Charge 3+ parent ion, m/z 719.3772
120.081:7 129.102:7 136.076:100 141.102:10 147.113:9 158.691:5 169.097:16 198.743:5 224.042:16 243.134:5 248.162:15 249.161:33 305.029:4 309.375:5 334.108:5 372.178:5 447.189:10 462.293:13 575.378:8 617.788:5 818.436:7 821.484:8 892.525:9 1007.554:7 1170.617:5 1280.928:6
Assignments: y1 147.11 | y2 248.16 | y4 462.29 | y5 575.38 | y7 821.48 | y8 892.53 | y9 1007.55 | y10 1170.62 | b7 818.44 | y1-H2O 129.10 | a2 249.16 | int. PA-CO 141.10 | int. PA 169.10 | int. IE 243.13 | int. DAM[Oxidation] 334.11 | int. IEE 372.18 | int. PAYD 447.19 | Y immonium 136.08
Hits: {"YIEELGLPAYDAM[Oxidation]VLTLTK": 0.99}
Modified residues: oxidation on M13
Elemental formula: C99H158N20O31S
Monoisotopic mass: 2155.1123 Da
Share of listed intensity explained: 84%
Source protein: Aspartyl/glutamyl-tRNA(Asn/Gln) amidotransferase subunit B (gatB, A0A086DQ38)
Location: 304-322
Taxon: Bacillus subtilis
Measured neutral mass: 2155.110 Da

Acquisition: Sample source (organism): Bacillus subtilis subsp. subtilis str. 168. Conditions of this sample: strain: 168. Protein cleavage by trypsin. Measured on Q Exactive.